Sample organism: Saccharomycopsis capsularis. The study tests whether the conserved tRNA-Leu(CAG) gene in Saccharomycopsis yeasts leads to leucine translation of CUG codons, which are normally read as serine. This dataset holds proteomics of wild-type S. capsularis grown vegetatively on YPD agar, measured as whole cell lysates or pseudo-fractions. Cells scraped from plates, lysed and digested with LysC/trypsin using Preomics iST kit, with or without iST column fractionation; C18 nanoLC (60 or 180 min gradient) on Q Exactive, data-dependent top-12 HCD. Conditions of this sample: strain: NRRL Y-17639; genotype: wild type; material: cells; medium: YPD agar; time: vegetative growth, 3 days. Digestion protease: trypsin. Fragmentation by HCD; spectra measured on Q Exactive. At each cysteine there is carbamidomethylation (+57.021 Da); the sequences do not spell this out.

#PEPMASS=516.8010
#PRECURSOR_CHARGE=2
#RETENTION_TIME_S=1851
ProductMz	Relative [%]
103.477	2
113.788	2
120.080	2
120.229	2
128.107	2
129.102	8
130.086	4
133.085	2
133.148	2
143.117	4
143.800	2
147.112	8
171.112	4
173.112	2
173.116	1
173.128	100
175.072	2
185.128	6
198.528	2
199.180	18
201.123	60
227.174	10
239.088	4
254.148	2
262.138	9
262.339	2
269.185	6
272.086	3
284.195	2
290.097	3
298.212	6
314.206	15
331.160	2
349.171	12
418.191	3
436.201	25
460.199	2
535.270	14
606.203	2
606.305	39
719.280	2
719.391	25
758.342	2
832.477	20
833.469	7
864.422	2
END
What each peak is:
147.112 y1 +K
262.138 y2 +D
349.171 y3 +S
436.201 y4 +S
535.270 y5 +V
606.305 y6 +A
719.391 y7 +I
832.477 y8 +I
201.123 b2 +SL
314.206 b3 +I
129.102 y1-H2O
130.086 y1-NH3
331.160 y3-H2O
418.191 y4-H2O
173.128 a2
143.117 int. AV-CO
171.112 int. AV
175.072 int. SS
185.128 int. IA
199.180 int. LI-CO
227.174 int. LI
272.086 int. SSD-H2O
284.195 int. IAV
290.097 int. SSD
298.212 int. IIA
Proposed peptide: SLIIAVSSDK (0.99)
Mods: none; Elemental formula: C45H81N11O16; Share of listed intensity explained: 89%; Bonds covered: 8 of 9; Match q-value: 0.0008; Measured neutral mass: 1031.587 Da